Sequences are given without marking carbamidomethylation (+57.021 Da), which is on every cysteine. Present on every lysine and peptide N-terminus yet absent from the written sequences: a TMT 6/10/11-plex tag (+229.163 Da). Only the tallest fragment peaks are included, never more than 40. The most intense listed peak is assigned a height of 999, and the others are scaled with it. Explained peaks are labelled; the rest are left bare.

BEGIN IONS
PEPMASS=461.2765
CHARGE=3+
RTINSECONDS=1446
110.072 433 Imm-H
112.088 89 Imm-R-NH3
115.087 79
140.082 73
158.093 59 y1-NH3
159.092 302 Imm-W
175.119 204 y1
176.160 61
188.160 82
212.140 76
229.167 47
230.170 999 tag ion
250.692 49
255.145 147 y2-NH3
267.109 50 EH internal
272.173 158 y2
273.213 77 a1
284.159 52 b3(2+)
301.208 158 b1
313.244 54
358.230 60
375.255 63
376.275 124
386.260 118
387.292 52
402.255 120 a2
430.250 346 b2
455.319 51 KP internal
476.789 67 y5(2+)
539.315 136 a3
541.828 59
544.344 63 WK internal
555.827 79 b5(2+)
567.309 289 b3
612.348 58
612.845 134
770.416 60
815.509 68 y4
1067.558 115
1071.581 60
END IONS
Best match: AEHWKPR - firm
Modifications: only the fixed ones
Molecular formula: C58[13C]8H102N16[15N]2O14
Observed mass: 1380.808 Da
Order not fixed by the main ion series: W4-K5

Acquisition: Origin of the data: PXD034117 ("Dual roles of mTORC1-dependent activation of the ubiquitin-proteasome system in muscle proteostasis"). The sample was sourced from Mus musculus. Sample details: material: skeletal muscle. The protease used was trypsin. Instrument of acquisition: Q Exactive HF.